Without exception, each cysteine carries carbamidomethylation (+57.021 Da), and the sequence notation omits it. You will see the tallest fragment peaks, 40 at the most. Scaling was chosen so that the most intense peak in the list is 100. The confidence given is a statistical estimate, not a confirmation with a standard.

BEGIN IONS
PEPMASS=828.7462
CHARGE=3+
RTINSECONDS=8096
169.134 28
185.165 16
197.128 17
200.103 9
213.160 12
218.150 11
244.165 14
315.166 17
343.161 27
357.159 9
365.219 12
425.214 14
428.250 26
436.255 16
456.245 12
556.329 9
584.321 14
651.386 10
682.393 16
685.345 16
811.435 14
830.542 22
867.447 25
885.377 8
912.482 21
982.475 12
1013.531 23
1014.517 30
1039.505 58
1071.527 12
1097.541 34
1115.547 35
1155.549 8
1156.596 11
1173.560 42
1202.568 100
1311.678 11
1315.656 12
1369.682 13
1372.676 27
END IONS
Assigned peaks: 218.150 y2 +AK | 365.219 y3 +F | 436.255 y4 +A | 682.393 y6 +FV | 811.435 y7 +E | 912.482 y8 +T | 1013.531 y9 +T | 1173.560 y10 +C | 1369.682 y12 +PV | 685.345 y12++ | 213.160 b2 +VL | 584.321 b5 +FSH | 1115.547 b10 | 1311.678 b12 +PV | 1155.549 y10-H2O | 425.214 b8-H2O++ | 1097.541 b10-H2O | 185.165 a2 | 169.134 int PV-CO | 197.128 int PV | 357.159 int PVC
Ranked matches:
#1 VLFSHPADFTPVCTTEFVAFAK (99%)
Theoretical neutral mass: 2483.2195 Da
Backbone bonds with an ion: 11 of 21
Neutral mass: 2483.217 Da

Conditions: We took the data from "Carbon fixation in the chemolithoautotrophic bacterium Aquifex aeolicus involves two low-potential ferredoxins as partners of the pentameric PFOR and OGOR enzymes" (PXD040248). The sample was obtained from Aquifex aeolicus. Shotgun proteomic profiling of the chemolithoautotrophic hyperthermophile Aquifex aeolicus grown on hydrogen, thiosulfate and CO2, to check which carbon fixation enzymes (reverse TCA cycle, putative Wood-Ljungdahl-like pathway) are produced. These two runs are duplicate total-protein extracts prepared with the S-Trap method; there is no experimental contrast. Sample details: strain: VF5; material: cells; medium: SME mineral medium with thiosulfate under H2/CO2; time: late exponential phase; extract: total protein extract (5% SDS), S-Trap digestion. Enzyme: trypsin. Instrument: Q Exactive, HCD.